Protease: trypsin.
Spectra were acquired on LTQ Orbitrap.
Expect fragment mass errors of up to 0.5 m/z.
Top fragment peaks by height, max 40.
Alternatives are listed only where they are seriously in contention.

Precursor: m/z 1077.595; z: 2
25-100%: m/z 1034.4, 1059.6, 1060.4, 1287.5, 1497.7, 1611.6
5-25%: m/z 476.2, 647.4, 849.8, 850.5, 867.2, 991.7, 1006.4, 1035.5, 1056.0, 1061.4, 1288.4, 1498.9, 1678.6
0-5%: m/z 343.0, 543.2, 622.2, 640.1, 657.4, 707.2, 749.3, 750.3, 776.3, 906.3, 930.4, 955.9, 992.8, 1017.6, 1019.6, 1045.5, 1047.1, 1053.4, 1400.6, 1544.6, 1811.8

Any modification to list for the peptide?
Yes, the following: a heavy SILAC label on K20.

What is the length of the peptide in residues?
Length: 20 residues.

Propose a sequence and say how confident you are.
NEVSLNPLPLATEEGNPLLK(+6.02)
Posterior probability: 0.99

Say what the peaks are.
b3 at 343.0 | y4 at 476.2 | b5 at 543.2 | b6-17 at 640.1 | y6 at 647.4 | y14^2 at 749.3 | y7 at 776.3 | b8 at 867.2 | y17^2 at 906.3 | y18^2 at 955.9 | y9 at 1006.4 | b10-17 or y10-17 at 1060.4 | y12 at 1287.5 | y12+i at 1288.4 | y13 at 1400.6 | y14 at 1497.7 | y14+i at 1498.9 | y15 at 1611.6 | b16 at 1678.6 | y17 at 1811.8

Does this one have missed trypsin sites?
Missed sites: 0.

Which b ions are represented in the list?
b3, b5, b8 and b16.